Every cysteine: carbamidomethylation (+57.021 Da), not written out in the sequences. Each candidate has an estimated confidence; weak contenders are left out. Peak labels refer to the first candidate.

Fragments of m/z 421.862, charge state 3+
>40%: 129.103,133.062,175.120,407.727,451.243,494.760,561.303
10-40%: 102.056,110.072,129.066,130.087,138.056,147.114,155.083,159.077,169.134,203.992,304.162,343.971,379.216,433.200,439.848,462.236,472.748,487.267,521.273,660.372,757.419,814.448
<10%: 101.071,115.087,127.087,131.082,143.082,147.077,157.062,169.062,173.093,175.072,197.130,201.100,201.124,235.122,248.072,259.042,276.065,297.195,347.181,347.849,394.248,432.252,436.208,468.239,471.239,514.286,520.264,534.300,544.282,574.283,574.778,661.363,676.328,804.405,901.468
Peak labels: 175.120 y1; 304.162 y2; 561.303 y4; 660.372 y5; 757.419 y6; 379.216 y6++; 814.448 y7; 407.727 y7++; 901.468 y8; 451.243 y8++; 494.760 y9++; 574.778 y10++; 276.065 b2; 544.282 y4-NH3; 248.072 a2; 102.056 imm E
Rank 1: DCSSGPVKEER (99%)
Elemental formula: C49H82N16O21S
Matched intensity: 40%
Bond coverage: 9 of 10
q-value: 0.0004
Precursor neutral mass: 1262.564 Da
Peptide ends: one end was not made by the enzyme

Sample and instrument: The sample: run type: standard; material: synthetic tryptic peptide pool. Measured on Orbitrap Fusion ETD (HCD). The peptides are synthetic standards.